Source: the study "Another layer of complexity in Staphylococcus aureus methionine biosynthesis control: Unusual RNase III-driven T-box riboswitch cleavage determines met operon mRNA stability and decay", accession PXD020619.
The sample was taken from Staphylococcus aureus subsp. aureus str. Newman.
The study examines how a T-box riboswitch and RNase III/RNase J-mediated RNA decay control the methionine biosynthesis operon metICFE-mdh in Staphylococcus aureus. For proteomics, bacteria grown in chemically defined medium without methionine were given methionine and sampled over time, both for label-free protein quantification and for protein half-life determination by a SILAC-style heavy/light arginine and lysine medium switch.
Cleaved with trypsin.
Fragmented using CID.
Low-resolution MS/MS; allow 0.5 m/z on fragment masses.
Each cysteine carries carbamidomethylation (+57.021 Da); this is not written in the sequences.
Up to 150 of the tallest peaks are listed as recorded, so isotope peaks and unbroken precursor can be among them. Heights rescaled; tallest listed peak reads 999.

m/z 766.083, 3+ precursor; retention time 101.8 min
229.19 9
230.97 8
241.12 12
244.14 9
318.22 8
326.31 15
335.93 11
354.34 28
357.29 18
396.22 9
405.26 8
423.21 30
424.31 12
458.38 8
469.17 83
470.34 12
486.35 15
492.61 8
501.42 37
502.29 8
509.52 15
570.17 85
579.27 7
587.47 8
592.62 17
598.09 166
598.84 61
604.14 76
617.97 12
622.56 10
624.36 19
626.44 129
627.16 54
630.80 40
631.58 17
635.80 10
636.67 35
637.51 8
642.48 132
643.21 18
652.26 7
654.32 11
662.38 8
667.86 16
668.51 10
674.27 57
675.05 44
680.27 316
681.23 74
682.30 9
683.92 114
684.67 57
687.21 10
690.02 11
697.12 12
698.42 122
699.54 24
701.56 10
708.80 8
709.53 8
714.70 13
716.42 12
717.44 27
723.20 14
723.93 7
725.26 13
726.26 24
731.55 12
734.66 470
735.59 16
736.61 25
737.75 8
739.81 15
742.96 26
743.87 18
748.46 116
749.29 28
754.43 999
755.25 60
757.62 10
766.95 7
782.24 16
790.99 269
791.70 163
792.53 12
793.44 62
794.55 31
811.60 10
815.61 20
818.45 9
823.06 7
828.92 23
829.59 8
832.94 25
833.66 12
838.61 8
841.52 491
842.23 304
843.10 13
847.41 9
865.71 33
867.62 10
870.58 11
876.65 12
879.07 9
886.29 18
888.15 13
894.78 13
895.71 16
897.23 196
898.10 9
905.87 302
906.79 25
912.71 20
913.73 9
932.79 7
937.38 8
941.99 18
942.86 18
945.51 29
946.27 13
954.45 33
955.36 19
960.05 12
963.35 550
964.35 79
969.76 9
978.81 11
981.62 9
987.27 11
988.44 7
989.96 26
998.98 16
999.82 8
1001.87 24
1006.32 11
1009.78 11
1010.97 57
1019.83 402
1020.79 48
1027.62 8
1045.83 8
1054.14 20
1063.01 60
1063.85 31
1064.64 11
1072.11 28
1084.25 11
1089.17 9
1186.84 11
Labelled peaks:
y6: 736.61
y7 +E: 865.71
y8^2 +K[Label:13C(6)15N(2)]: 501.42
y9^2 +H: 570.17
y10^2 +L: 626.44
y11^2 +D: 683.92
y12^2 +T: 734.66
y13^2 +L: 790.99
y14^2 +T: 841.52
y15^2 +Q: 905.87
y16^2 +D: 963.35
y16^3: 642.48
y17^2 +L: 1019.83
y17^3: 680.27
b4-H2O: 469.17
b6-H2O: 698.42
b5-NH3 or y15-H2O^3: 598.09
b4-H2O+i: 470.34
b6-H2O+i: 699.54
y6+i: 737.75
Candidates:
  EELDQTLTDLHK[Label:13C(6)15N(2)]ENLLLQK[Label:13C(6)15N(2)] | 99%
Mods: a heavy SILAC label on K12 and a heavy SILAC label on K19
Theoretical neutral mass: 2295.2293 Da
Share of listed intensity explained: 48%
Bonds covered: 12 of 18
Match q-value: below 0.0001
Species: Staphylococcus aureus
Order taken from the database: N14-K19